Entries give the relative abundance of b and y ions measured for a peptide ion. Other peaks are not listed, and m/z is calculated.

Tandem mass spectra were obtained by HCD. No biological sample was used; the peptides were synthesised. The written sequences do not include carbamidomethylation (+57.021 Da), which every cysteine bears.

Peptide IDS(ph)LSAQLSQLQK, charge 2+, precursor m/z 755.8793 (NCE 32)
1282.640 | 7 [y11]
1115.642 | 13 [y10]
1002.558 | 100 [y9]
915.526 | 65 [y8]
844.489 | 40 [y7]
716.430 | 55 [y6]
603.346 | 66 [y5]
516.314 | 14 [y4]
396.117 | 18 [b3]
388.255 | 27 [y3]
275.171 | 19 [y2]
229.118 | 18 [b2]
147.113 | 22 [y1]

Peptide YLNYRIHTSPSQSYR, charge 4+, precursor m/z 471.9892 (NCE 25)
960.505 | 3 [b7]
823.446 | 3 [b6]
737.358 | 7 [y6]
730.868 | 4 [b12++]
666.838 | 40 [b11++]
666.344 | 16 [y11++]
640.305 | 9 [y5]
588.294 | 6 [y10++]
574.796 | 53 [b9++]
574.629 | 9 [y14+++]
554.261 | 9 [b4]
553.273 | 38 [y4]
536.934 | 7 [y13+++]
531.280 | 22 [b8++]
480.756 | 7 [b7++]
463.222 | 51 [y8++]
444.895 | 13 [b11+++]
444.565 | 7 [y11+++]
425.214 | 100 [y3]
415.884 | 4 [b10+++]
391.198 | 1 [b3]
383.533 | 12 [b9+++]
369.182 | 16 [y6++]
338.182 | 19 [y2]
277.155 | 7 [b2]
213.111 | 6 [y3++]
175.119 | 10 [y1]

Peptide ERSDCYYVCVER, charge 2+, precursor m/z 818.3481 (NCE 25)
1461.577 | 22 [b11]
1350.545 | 11 [y10]
1332.535 | 5 [b10]
1263.513 | 3 [y9]
1233.466 | 3 [b9]
1148.486 | 50 [y8]
1073.436 | 10 [b8]
988.456 | 4 [y7]
974.367 | 5 [b7]
825.392 | 14 [y6]
811.304 | 5 [b6]
753.827 | 100 [y11++]
662.329 | 7 [y5]
648.241 | 3 [b5]
563.261 | 11 [y4]
488.210 | 64 [b4]
487.687 | 1 [b7++]
403.230 | 4 [y3]
373.183 | 3 [b3]
304.162 | 5 [y2]
286.151 | 10 [b2]
175.119 | 37 [y1]

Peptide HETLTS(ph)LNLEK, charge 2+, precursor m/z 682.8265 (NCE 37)
976.414 | 4 [b8]
616.366 | 19 [y5]
582.288 | 4 [b5]
503.282 | 17 [y4]
481.241 | 22 [b4]
389.239 | 16 [y3]
368.156 | 22 [b3]
276.155 | 21 [y2]
267.109 | 100 [b2]
147.113 | 41 [y1]

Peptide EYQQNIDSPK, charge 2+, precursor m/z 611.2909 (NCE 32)
1092.532 | 2 [y9]
929.469 | 45 [y8]
801.410 | 94 [y7]
776.357 | 1 [b6]
673.352 | 100 [y6]
663.273 | 2 [b5]
559.309 | 51 [y5]
549.230 | 2 [b4]
546.770 | 5 [y9++]
465.238 | 12 [y8++]
446.225 | 95 [y4]
421.172 | 10 [b3]
401.209 | 2 [y7++]
331.198 | 94 [y3]
293.113 | 15 [b2]
244.166 | 99 [y2]
147.113 | 15 [y1]

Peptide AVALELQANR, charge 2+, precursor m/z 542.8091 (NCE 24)
914.505 | 100 [y8]
843.468 | 49 [y7]
796.456 | 3 [b8]
730.384 | 97 [y6]
725.419 | 4 [b7]
601.342 | 66 [y5]
597.361 | 8 [b6]
507.291 | 5 [y9++]
488.258 | 42 [y4]
484.277 | 19 [b5]
457.756 | 26 [y8++]
422.238 | 13 [y7++]
365.696 | 3 [y6++]
360.199 | 27 [y3]
355.234 | 18 [b4]
289.162 | 11 [y2]
242.150 | 68 [b3]
175.119 | 5 [y1]
171.113 | 62 [b2]

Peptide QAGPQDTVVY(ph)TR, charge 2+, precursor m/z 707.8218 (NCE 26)
1286.578 | 3 [y11]
1215.541 | 40 [y10]
1158.519 | 19 [y9]
1061.466 | 2 [y8]
933.408 | 72 [y7]
896.447 | 5 [b9]
818.381 | 61 [y6]
797.379 | 4 [b8]
717.333 | 62 [y5]
698.310 | 16 [b7]
643.792 | 16 [y11++]
618.265 | 97 [y4]
608.274 | 100 [y10++]
597.263 | 5 [b6]
579.763 | 78 [y9++]
519.196 | 82 [y3]
482.236 | 5 [b5]
354.177 | 23 [b4]
276.167 | 28 [y2]
257.124 | 8 [b3]
200.103 | 26 [b2]
175.119 | 8 [y1]

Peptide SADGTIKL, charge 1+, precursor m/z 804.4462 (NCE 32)
673.352 | 14 [b7]
545.257 | 20 [b6]
531.350 | 18 [y5]
432.173 | 65 [b5]
373.281 | 23 [y3]
274.103 | 17 [b3]
260.197 | 100 [y2]
159.076 | 10 [b2]

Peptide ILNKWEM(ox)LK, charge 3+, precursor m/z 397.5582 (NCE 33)
964.492 | 7 [y7]
850.449 | 24 [y6]
722.354 | 82 [y5]
539.292 | 14 [y8++]
536.275 | 35 [y4]
482.750 | 29 [y7++]
466.239 | 4 [b7++]
425.728 | 20 [y6++]
407.232 | 30 [y3]
260.197 | 30 [y2]
227.175 | 8 [b2]
147.113 | 100 [y1]

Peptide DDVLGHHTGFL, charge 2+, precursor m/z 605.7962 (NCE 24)
1079.490 | 6 [b10]
980.531 | 5 [y9]
932.422 | 11 [b9]
881.463 | 54 [y8]
875.401 | 10 [b8]
774.353 | 14 [b7]
768.379 | 83 [y7]
711.357 | 15 [y6]
637.294 | 15 [b6]
574.298 | 18 [y5]
548.283 | 19 [y10++]
540.249 | 100 [b10++]
500.235 | 3 [b5]
490.769 | 45 [y9++]
466.715 | 26 [b9++]
443.214 | 12 [b4]
441.235 | 25 [y8++]
438.204 | 6 [b8++]
437.239 | 7 [y4]
384.693 | 2 [y7++]
336.192 | 4 [y3]
330.130 | 79 [b3]
279.170 | 15 [y2]
231.061 | 20 [b2]
132.102 | 9 [y1]